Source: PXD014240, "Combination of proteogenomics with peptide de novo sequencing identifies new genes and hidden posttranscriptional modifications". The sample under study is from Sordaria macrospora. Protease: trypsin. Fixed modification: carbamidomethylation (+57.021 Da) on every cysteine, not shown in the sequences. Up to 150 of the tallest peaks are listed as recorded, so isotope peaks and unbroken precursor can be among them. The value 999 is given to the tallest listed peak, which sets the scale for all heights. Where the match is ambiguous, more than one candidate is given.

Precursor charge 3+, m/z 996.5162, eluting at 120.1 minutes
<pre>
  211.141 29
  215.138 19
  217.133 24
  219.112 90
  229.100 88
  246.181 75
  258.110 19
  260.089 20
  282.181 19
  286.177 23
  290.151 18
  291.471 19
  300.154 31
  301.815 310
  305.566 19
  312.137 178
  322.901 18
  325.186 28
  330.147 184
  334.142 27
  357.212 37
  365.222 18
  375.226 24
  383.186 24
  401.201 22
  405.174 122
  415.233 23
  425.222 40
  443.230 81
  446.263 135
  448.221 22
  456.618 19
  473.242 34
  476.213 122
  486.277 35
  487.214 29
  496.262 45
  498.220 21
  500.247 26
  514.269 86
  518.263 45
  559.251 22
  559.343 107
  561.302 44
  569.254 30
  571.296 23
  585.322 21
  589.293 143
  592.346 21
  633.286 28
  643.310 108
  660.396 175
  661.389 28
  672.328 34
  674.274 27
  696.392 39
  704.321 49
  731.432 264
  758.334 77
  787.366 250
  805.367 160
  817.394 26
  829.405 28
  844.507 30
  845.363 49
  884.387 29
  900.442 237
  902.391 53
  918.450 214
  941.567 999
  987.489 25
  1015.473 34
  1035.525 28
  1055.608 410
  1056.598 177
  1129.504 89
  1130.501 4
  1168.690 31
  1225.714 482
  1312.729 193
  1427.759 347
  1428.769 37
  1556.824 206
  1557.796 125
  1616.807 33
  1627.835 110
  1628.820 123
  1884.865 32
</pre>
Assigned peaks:
- 246.181: y2 +VK
- 375.226: y3 +E
- 446.263: y4 +A
- 559.343: y5 +L
- 660.396: y6 +T
- 731.432: y7 +A
- 844.507: y8 +I
- 941.567: y9 +P
- 1055.608: y10 +N
- 1168.690: y11 +L
- 1225.714: y12 +G
- 1312.729: y13 +S
- 1427.759: y14 +N[+0.9840]
- 1556.824: y15 +E
- 1627.835: y16 +A
- 1035.525: y20(2+)
- 219.112: b2 +AF
- 290.151: b3 +A
- 405.174: b4 +D
- 476.213: b5 +A
- 589.293: b6 +L
- 704.321: b7 +D
- 805.367: b8 +T
- 918.450: b9 +I
- 357.212: y3-H2O
- 571.296: b6-H2O
- 787.366: b8-H2O
- 900.442: b9-H2O
- 448.221: a5
- 561.302: a6
- 215.138: int(TI)
- 229.100: int(PM)
- 258.110: int(ADA)
- 260.089: int(N[+0.9840]SG)
- 282.181: int(PIA)
- 286.177: int(TLA)
- 300.154: int(DAL)
- 312.137: int(PMT-H2O)
- 325.186: int(LNP)
- 330.147: int(PMT)
- 334.142: int(FAD)
- 401.201: int(ALDT)
- 443.230: int(TIPM)
- 514.269: int(PMTLA)
- 643.310: int(PMTLAE)
- 1428.769: y14 M+1
Proposed peptide: AFADALDTIPMTLAEN[+0.9840]SGLNPIATLAEVK 0.98
PTMs: deamidation on N16
Monoisotopic mass: 2986.5209 Da
Error: +2.0 ppm
Backbone bonds with an ion: 23 of 28
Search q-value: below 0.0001
Protein match: T-complex protein 1 subunit epsilon (SMACR_06155, A0A8S8ZFU0)
Taxon: Sordaria macrospora
Precursor neutral mass: 2986.527 Da
Order not shown by the fragments: A1-F2, P10-L13, V28-K29